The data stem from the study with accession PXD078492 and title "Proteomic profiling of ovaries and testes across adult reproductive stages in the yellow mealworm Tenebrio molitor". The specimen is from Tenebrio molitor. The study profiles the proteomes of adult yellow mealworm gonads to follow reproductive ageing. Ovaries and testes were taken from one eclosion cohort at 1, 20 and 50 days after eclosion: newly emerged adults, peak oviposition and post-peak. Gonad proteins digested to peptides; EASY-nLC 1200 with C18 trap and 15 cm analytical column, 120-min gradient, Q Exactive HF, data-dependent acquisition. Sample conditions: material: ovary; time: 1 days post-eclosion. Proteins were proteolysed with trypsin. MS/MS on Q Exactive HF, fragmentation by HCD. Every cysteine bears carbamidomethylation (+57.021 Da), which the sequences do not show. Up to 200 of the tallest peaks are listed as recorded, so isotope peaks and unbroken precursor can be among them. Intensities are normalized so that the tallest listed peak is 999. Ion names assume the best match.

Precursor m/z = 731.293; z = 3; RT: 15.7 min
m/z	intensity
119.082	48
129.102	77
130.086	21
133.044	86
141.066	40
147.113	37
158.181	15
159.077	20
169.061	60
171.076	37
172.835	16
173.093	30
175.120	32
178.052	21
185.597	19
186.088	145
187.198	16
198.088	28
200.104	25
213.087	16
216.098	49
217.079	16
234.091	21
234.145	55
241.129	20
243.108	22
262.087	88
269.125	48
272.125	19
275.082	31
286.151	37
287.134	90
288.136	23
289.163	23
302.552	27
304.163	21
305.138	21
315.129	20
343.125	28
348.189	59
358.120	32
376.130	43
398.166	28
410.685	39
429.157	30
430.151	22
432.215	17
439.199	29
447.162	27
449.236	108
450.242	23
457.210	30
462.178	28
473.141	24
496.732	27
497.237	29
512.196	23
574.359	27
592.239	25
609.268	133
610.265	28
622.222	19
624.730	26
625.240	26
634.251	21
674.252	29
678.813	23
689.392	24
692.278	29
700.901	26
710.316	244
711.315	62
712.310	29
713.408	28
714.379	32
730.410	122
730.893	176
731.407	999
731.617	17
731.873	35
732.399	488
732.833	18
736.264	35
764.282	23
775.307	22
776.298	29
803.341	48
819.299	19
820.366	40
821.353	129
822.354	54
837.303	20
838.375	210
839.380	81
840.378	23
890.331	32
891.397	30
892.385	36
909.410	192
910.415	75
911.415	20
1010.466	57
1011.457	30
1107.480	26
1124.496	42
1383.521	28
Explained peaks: 147.11 y1, 234.15 y2, 348.19 y3, 449.24 y4, 609.27 y5, 305.14 y5²⁺, 710.32 y6, 838.38 y7, 909.41 y8, 1010.47 y9, 1124.50 y10, 186.09 b2, 287.13 b3, 447.16 b4, 692.28 b7, 129.10 y1-H2O, 130.09 y1-NH3, 432.22 y4-NH3, 592.24 y5-NH3, 820.37 y7-H2O, 821.35 y7-NH3, 410.69 y7-H2O²⁺, 891.40 y8-H2O, 892.39 y8-NH3, 496.73 y9-H2O²⁺, 1107.48 y10-NH3, 634.25 y11-NH3²⁺, 169.06 b2-NH3, 269.13 b3-H2O, 429.16 b4-H2O, 674.25 b7-H2O, 775.31 b8-H2O, 776.30 b8-NH3, 890.33 b9-H2O, 141.07 int(TG-H2O), 159.08 int(TG), 173.09 int(TA), 198.09 int(NT-H2O), 200.10 int(AQ), 216.10 int(NT), 234.09 int(TC-CO), 262.09 int(TC), 275.08 int(CN), 358.12 int(NTC-H2O), 376.13 int(NTC), 133.04 imm C(cam), 288.14 b3+i, 450.24 y4+i, 497.24 y9-H2O²⁺+i, 610.27 y5+i, 711.32 y6+i, 822.35 y7-NH3+i, 839.38 y7+i, 840.38 y7+2i, 910.42 y8+i, 911.42 y8+2i
Possible identities:
#1 ANTCTGSTDCNTAQTCTNSK: 99%
Modifications: only the fixed ones
Molecular formula: C80H134N28O38S3
Explained intensity: 51%
Backbone bonds with an ion: 14 of 19
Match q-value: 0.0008
Order taken from the database: A1-N2, T5-S7, T8-C10